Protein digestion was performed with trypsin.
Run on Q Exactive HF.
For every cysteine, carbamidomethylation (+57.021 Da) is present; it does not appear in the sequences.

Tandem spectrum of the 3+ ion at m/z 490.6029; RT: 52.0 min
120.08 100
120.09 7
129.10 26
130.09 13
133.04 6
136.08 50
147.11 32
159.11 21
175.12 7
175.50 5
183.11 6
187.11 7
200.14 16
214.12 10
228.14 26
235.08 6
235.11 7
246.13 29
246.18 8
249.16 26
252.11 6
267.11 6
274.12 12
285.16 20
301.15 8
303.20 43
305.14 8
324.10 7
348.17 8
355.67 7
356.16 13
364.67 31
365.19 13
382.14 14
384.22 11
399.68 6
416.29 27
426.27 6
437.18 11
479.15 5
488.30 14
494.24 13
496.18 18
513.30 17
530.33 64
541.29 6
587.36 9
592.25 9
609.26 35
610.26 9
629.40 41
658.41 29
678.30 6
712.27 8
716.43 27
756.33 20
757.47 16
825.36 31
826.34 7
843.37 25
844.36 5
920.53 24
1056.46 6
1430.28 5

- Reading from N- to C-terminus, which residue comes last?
  Residue: arginine (R).

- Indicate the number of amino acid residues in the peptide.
  Number of residues: 12.

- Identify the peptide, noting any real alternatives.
  LYCIYVAVGQKR
Estimated confidence: 98%

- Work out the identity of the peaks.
  immonium Y: 136.08
y6: 658.41
a2: 249.16
y8: 920.53
y7: 757.47
y4: 488.30
b3: 437.18
y5: 587.36
y1: 175.12
immonium C(cam): 133.04

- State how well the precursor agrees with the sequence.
  m/z (calc) = 490.6026; error = +0.6 ppm.

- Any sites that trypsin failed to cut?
  1, after K11.

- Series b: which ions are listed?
  b3.

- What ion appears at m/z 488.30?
  The signal at m/z 488.30 is annotated y4: the last 4 residues (GQKR), charge 1+.